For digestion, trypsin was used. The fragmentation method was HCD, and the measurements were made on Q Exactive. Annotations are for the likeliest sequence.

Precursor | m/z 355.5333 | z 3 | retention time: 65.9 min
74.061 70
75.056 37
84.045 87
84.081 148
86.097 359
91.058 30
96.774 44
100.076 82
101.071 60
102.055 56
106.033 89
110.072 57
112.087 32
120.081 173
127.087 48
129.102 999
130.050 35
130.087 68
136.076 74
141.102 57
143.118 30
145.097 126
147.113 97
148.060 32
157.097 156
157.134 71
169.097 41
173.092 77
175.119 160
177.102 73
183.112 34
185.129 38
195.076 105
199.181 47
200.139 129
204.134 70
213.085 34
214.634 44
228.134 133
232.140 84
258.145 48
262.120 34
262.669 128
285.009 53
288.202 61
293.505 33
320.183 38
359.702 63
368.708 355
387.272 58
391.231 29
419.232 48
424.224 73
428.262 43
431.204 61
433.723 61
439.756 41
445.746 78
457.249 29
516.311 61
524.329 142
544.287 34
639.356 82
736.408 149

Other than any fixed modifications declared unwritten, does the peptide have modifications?
No modifications to list.

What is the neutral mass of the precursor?
Taking the proton mass 1.00728 off the m/z and then multiplying by 3 gives 1063.578 Da.

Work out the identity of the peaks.
mz,ion
129.10,a2+
86.10,imm. L/I
368.71,y6++
175.12,y1+
157.10,b2+
736.41,y6+
524.33,y4+
228.13,b3+
200.14,a3+
262.67,y4++
145.10,AT-CO internal
639.36,y5+
445.75,b9++
173.09,AT internal
74.06,imm. T
359.70,y6-H2O++
288.20,y2+
387.27,y3+
110.07,imm. H
419.23,y7++
320.18,y5++
213.09,PD internal
112.09,imm. R-NH3

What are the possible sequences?
GVATPDHVIR - 0.99